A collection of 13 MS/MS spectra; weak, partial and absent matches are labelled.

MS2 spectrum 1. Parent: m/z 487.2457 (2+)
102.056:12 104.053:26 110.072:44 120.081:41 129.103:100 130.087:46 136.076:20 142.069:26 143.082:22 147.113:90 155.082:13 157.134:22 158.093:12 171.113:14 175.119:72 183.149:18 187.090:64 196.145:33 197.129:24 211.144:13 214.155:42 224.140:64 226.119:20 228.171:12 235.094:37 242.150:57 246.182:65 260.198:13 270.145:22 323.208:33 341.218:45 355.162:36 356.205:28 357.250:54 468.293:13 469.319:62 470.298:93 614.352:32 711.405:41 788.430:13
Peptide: MMPGAEPLK, 0.99
Formula: C42H72N10O12S2
Share of listed intensity explained: 36%
Cleavages seen: 5 of 8
Order not fixed by the main ion series: G4-E6
Assigned peaks:
* 147.113 = y1 +K
* 260.198 = y2 +L
* 357.250 = y3 +P
* 614.352 = y6 +GAE
* 711.405 = y7 +P
* 356.205 = y7^2+
* 129.103 = y1-18
* 130.087 = y1-17
* 235.094 = a2
* 226.119 = int PGA
* 355.162 = int PGAE
* 102.056 = imm E
* 104.053 = imm M

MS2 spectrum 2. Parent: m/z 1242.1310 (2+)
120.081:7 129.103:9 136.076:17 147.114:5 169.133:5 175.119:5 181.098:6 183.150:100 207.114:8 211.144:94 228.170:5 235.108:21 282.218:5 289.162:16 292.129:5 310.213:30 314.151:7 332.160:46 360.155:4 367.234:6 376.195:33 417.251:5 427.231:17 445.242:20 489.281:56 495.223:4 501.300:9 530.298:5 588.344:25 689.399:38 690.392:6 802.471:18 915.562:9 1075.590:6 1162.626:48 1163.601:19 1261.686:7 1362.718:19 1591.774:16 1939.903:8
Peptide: SFPIVGYQNDTVSC[Carbamidomethyl]LLTVLSGGR, 0.99
Formula: C109H175N29O35S
Share of listed intensity explained: 87%
Cleavages seen: 15 of 22
Order not fixed by the main ion series: S1-F2, V5-D10
Assigned peaks:
* 175.119 = y1 +R
* 289.162 = y3 +GG
* 376.195 = y4 +S
* 489.281 = y5 +L
* 588.344 = y6 +V
* 689.399 = y7 +T
* 802.471 = y8 +L
* 915.562 = y9 +L
* 1075.590 = y10 +C[Carbamidomethyl]
* 1162.626 = y11 +S
* 1261.686 = y12 +V
* 1362.718 = y13 +T
* 235.108 = b2 +SF
* 332.160 = b3 +P
* 445.242 = b4 +I
* 314.151 = b3-18
* 427.231 = b4-18
* 207.114 = a2
* 417.251 = a4
* 183.150 = int PI-28
* 211.144 = int PI
* 292.129 = int YQ
* 310.213 = int PIV
* 367.234 = int PIVG
* 530.298 = int PIVGY
* 120.081 = imm F
* 136.076 = imm Y

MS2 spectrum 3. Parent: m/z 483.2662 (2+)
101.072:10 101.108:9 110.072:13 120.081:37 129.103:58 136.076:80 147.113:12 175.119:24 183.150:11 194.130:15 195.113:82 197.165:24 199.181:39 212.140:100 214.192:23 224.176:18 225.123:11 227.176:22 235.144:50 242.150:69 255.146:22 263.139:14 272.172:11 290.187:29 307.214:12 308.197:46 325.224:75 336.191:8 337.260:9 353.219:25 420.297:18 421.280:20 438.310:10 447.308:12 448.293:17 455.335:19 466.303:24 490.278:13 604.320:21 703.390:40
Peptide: YVVNFAPR, 0.99
Formula: C46H68N12O11
Share of listed intensity explained: 27%
Cleavages seen: 5 of 7
Order not fixed by the main ion series: Y1-V2, F5-A6
Assigned peaks:
* 175.119 = y1 +R
* 272.172 = y2 +P
* 490.278 = y4 +FA
* 604.320 = y5 +N
* 703.390 = y6 +V
* 263.139 = b2 +YV
* 255.146 = y2-17
* 235.144 = a2
* 120.081 = imm F
* 136.076 = imm Y

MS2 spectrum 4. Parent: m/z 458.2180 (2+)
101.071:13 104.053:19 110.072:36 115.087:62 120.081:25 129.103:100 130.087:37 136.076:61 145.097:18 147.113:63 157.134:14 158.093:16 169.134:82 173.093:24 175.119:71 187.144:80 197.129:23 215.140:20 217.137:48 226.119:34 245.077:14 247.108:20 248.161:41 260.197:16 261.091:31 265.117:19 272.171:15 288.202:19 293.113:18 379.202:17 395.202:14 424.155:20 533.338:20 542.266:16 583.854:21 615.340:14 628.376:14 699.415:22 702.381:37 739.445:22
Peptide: IMEYMTK, 0.98
Formula: C40H66N8O12S2
Share of listed intensity explained: 34%
Cleavages seen: 4 of 6
Order not fixed by the main ion series: I1-E3
Assigned peaks:
* 147.113 = y1 +K
* 248.161 = y2 +T
* 379.202 = y3 +M
* 542.266 = y4 +Y
* 129.103 = y1-18
* 130.087 = y1-17
* 217.137 = a2
* 424.155 = int MEY
* 104.053 = imm M
* 136.076 = imm Y

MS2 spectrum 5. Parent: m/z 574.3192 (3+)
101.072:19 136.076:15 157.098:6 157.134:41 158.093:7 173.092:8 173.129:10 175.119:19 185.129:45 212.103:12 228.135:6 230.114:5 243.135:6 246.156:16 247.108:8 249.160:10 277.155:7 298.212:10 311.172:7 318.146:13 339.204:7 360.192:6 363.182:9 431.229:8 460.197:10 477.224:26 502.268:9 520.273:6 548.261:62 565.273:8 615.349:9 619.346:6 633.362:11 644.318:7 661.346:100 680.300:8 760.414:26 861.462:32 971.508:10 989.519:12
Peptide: LALYTAVQTVLANGMR, 0.99
Formula: C76H129N21O22S
Share of listed intensity explained: 81%
Cleavages seen: 11 of 15
Order not fixed by the main ion series: L1-A2, Y4-A6, G14-M15
Assigned peaks:
* 175.119 = y1 +R
* 363.182 = y3 +GM
* 477.224 = y4 +N
* 548.261 = y5 +A
* 661.346 = y6 +L
* 760.414 = y7 +V
* 861.462 = y8 +T
* 989.519 = y9 +Q
* 185.129 = b2 +LA
* 298.212 = b3 +L
* 633.362 = b6 +YTA
* 158.093 = y1-17
* 460.197 = y4-17
* 644.318 = y6-17
* 971.508 = y9-18
* 615.349 = b6-18
* 157.134 = a2
* 173.092 = int TA
* 212.103 = int QT-18
* 228.135 = int VQ
* 230.114 = int QT
* 249.160 = int LY-28
* 277.155 = int LY
* 101.072 = imm Q
* 136.076 = imm Y

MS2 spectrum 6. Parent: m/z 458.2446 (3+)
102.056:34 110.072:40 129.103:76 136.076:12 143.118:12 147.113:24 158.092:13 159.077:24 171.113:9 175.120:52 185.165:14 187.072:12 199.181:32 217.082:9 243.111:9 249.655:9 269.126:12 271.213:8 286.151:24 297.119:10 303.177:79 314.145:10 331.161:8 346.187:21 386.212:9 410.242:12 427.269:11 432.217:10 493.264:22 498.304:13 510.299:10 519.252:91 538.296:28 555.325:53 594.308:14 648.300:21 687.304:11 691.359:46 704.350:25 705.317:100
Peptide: KLANAGLGESEQR, 0.99
Formula: C56H97N19O21
Share of listed intensity explained: 63%
Cleavages seen: 9 of 12
Order not fixed by the main ion series: K1-N4
Assigned peaks:
* 175.120 = y1 +R
* 303.177 = y2 +Q
* 432.217 = y3 +E
* 519.252 = y4 +S
* 648.300 = y5 +E
* 705.317 = y6 +G
* 427.269 = b4
* 498.304 = b5 +A
* 249.655 = b5^2+
* 555.325 = b6 +G
* 158.092 = y1-17
* 286.151 = y2-17
* 687.304 = y6-18
* 410.242 = b4-17
* 538.296 = b6-17
* 143.118 = int GL-28
* 159.077 = int GE-28
* 171.113 = int GL
* 187.072 = int GE
* 217.082 = int ES
* 243.111 = int NAG
* 314.145 = int ANAG
* 102.056 = imm E

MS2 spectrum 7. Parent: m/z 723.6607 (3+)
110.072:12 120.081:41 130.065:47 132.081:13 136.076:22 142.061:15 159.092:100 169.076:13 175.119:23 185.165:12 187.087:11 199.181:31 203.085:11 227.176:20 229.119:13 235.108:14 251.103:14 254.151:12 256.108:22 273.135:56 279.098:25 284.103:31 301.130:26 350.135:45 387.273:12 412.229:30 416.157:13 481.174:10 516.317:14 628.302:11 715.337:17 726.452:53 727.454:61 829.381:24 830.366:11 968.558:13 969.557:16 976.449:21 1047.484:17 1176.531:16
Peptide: NWDYAMLVEAFNSTDGHAK, 0.99
Formula: C96H137N25O31S
Share of listed intensity explained: 59%
Cleavages seen: 9 of 18
Order not fixed by the main ion series: N1-W2, Y4-V8, T14-D15, G16-K19
Assigned peaks:
* 412.229 = y4
* 628.302 = y6 +TD
* 715.337 = y7 +S
* 829.381 = y8 +N
* 976.449 = y9 +F
* 1047.484 = y10 +A
* 1176.531 = y11 +E
* 301.130 = b2 +NW
* 416.157 = b3 +D
* 284.103 = b2-17
* 273.135 = a2
* 203.085 = int AM
* 229.119 = int VE
* 235.108 = int YA
* 251.103 = int DY-28
* 279.098 = int DY
* 350.135 = int DYA
* 481.174 = int DYAM
* 110.072 = imm H
* 120.081 = imm F
* 136.076 = imm Y
* 159.092 = imm W

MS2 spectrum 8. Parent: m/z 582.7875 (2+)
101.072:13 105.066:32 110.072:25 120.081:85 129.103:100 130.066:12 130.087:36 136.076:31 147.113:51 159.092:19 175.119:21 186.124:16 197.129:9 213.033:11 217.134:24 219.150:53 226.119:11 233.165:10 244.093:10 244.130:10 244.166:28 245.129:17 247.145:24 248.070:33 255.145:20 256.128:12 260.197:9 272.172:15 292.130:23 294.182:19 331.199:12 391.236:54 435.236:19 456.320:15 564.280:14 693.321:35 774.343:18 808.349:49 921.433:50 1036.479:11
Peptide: KDQESWPFK, 0.99
Formula: C54H77N13O16
Share of listed intensity explained: 40%
Cleavages seen: 5 of 8
Order not fixed by the main ion series: Q3-W6
Assigned peaks:
* 147.113 = y1 +K
* 294.182 = y2 +F
* 391.236 = y3 +P
* 1036.479 = y8
* 244.130 = b2 +KD
* 774.343 = b6
* 129.103 = y1-18
* 130.087 = y1-17
* 226.119 = b2-18
* 101.072 = imm Q
* 120.081 = imm F
* 159.092 = imm W

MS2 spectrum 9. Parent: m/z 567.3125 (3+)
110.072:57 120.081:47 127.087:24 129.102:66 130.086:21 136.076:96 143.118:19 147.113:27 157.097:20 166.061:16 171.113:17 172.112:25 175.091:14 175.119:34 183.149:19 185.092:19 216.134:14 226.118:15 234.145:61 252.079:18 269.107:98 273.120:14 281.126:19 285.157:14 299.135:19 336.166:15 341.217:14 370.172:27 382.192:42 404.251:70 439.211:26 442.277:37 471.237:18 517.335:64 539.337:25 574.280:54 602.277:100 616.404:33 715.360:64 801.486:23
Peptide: MHIGYIPSNAVIGISK, 0.99
Formula: C77H126N20O21S
Share of listed intensity explained: 79%
Cleavages seen: 11 of 15
Order not fixed by the main ion series: M1-H2, P7-S8, N9-A10, G13-I14
Assigned peaks:
* 147.113 = y1 +K
* 234.145 = y2 +S
* 404.251 = y4 +GI
* 517.335 = y5 +I
* 616.404 = y6 +V
* 801.486 = y8 +NA
* 269.107 = b2 +MH
* 382.192 = b3 +I
* 439.211 = b4 +G
* 602.277 = b5 +Y
* 715.360 = b6 +I
* 129.102 = y1-18
* 130.086 = y1-17
* 216.134 = y2-18
* 574.280 = a5
* 143.118 = int IG-28
* 157.097 = int PS-28
* 171.113 = int IG
* 185.092 = int PS
* 273.120 = int SNA
* 281.126 = int PSN-18
* 285.157 = int NAV
* 299.135 = int PSN
* 341.217 = int AVIG
* 370.172 = int PSNA
* 471.237 = int HIGY
* 110.072 = imm H
* 136.076 = imm Y

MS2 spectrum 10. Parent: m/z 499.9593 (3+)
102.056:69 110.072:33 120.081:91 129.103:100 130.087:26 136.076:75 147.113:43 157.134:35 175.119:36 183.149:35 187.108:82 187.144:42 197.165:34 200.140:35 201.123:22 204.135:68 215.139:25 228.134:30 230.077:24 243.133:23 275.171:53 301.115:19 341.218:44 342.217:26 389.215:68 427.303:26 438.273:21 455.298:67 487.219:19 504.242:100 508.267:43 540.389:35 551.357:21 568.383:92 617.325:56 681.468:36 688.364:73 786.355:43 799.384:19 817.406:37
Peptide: KVNLLLEALDNAGK, 0.99
Formula: C66H116N18O21
Share of listed intensity explained: 72%
Cleavages seen: 11 of 13
Order not fixed by the main ion series: K1-N3
Assigned peaks:
* 147.113 = y1 +K
* 204.135 = y2 +G
* 275.171 = y3 +A
* 389.215 = y4 +N
* 504.242 = y5 +D
* 617.325 = y6 +L
* 688.364 = y7 +A
* 817.406 = y8 +E
* 342.217 = b3 +KVN
* 455.298 = b4 +L
* 568.383 = b5 +L
* 681.468 = b6 +L
* 129.103 = y1-18
* 130.087 = y1-17
* 187.108 = y2-17
* 487.219 = y5-17
* 438.273 = b4-17
* 551.357 = b5-17
* 427.303 = a4
* 540.389 = a5
* 200.140 = int NL-28
* 215.139 = int LE-28
* 228.134 = int NL
* 230.077 = int DN
* 243.133 = int LE
* 301.115 = int DNA
* 341.218 = int NLL
* 102.056 = imm E

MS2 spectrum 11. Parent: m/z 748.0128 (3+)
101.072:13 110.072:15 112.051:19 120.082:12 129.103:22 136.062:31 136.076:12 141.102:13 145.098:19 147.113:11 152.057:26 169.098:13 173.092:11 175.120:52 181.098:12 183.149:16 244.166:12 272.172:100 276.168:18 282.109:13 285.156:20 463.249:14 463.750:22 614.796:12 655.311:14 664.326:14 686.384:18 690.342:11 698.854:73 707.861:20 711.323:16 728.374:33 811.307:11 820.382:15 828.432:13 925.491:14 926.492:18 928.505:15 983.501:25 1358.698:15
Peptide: unidentified

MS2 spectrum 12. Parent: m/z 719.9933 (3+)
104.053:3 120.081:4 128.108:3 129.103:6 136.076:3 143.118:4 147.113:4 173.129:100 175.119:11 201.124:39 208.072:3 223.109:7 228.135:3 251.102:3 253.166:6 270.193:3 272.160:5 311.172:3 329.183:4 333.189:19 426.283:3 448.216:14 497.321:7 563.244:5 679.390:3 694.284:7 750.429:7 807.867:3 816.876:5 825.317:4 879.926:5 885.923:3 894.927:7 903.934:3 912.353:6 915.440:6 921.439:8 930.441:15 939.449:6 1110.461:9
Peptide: SLAGVLRPSS[Phospho]PTSMMDDSAR, 0.85; SLAGVLRPS[Phospho]SPTSMMDDSAR, 0.15
Formula: C84H145N26O34PS2
Share of listed intensity explained: 74%
Cleavages seen: 11 of 19
Order not fixed by the main ion series: S1-L2, V5-S10, P11-T12, S18-A19
Assigned peaks, assuming the first:
* 175.119 = y1 +R
* 333.189 = y3 +SA
* 448.216 = y4 +D
* 563.244 = y5 +D
* 694.284 = y6 +M
* 825.317 = y7 +M
* 912.353 = y8 +S
* 1110.461 = y10 +PT
* 201.124 = b2 +SL
* 272.160 = b3 +A
* 329.183 = b4 +G
* 816.876 = y15-98^2+
* 894.927 = y17-98^2+
* 930.441 = y18-98^2+
* 311.172 = b4-18
* 173.129 = a2
* 228.135 = int AGV
* 270.193 = int LR
* 426.283 = int GVLR
* 104.053 = imm M

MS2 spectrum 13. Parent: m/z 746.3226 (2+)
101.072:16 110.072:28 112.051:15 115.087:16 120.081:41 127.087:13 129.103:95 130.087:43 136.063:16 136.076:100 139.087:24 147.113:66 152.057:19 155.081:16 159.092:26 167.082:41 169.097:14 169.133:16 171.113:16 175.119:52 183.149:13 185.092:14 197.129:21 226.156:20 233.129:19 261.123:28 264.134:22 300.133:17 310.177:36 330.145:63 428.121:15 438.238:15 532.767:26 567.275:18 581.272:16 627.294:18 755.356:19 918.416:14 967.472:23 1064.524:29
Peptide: YPS[Phospho]PPKDMWYK, 0.99
Formula: C68H95N14O20PS
Share of listed intensity explained: 59%
Cleavages seen: 6 of 10
Order not fixed by the main ion series: Y1-P2, P5-D7, M8-W9
Assigned peaks:
* 147.113 = y1 +K
* 310.177 = y2 +Y
* 627.294 = y4 +MW
* 967.472 = y7 +PKD
* 1064.524 = y8 +P
* 532.767 = y8^2+
* 261.123 = b2 +YP
* 428.121 = b3 +S[Phospho]
* 129.103 = y1-18
* 130.087 = y1-17
* 567.275 = y9-98^2+
* 330.145 = b3-98
* 233.129 = a2
* 226.156 = int PK
* 438.238 = int PPKD
* 755.356 = int PPKDMW
* 136.076 = imm Y
* 159.092 = imm W

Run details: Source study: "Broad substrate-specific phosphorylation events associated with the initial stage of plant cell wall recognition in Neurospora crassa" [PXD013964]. Derived from Neurospora crassa. Proteolytic enzyme: trypsin. Which instrument? Q Exactive.